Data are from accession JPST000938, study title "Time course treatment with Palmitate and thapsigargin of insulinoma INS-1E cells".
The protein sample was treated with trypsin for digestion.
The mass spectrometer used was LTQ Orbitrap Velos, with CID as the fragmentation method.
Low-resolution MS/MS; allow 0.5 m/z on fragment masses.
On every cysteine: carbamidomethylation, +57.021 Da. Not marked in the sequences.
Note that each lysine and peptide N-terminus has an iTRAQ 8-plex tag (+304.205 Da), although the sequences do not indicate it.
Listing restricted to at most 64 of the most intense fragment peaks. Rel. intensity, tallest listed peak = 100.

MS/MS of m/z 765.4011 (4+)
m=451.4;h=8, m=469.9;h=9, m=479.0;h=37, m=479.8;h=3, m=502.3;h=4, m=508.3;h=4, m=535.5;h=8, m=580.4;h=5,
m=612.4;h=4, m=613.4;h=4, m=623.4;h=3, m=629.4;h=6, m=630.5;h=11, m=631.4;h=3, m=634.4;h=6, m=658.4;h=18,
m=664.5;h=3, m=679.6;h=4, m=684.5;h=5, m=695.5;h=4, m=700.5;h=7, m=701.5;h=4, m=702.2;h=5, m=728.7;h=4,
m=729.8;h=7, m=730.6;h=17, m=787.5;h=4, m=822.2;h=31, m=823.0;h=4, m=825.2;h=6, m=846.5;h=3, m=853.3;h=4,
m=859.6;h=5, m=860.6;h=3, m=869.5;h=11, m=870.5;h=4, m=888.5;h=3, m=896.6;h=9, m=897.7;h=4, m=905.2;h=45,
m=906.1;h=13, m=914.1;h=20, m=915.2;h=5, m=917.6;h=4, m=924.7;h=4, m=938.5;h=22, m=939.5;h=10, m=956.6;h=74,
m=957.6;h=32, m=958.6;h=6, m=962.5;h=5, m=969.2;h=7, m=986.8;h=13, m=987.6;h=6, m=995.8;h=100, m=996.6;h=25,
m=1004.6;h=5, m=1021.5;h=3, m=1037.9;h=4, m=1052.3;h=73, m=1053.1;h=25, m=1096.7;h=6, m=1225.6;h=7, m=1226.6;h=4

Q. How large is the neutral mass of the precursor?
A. 3057.575 Da, i.e. (m/z − 1.00728) × 4.

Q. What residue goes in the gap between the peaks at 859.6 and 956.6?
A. A residue mass of 97.1, that of proline (P), matches the observed gap of 97.0.

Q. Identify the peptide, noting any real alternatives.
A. YYLNDLDRVADPSYLPTQQDVLR
Certainty: 99%

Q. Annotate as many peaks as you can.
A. 502.3: y4, 630.5: y5, 859.6: y7, 956.6: y8, 479.0: y8 2+, 658.4: y17 3+, 822.2: b11 2+, 914.1: b13 2+, 995.8: b14 2+, 1052.3: b15 2+, 612.4: y5-H2O, 938.5: y8-H2O, 905.2: b13-H2O 2+, 986.8: b14-H2O 2+ or y17 2+, 860.6: y7 isotope, 939.5: y8-H2O isotope, 957.6: y8 isotope

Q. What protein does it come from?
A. Guanine nucleotide-binding protein G(q) subunit alpha (Gnaq, P82471, Rattus norvegicus), residues 159 to 181; the same sequence is also encoded elsewhere (other genes: 1).

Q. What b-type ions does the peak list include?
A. b11, b13, b14 and b15.

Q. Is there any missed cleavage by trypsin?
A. 1, located after R8.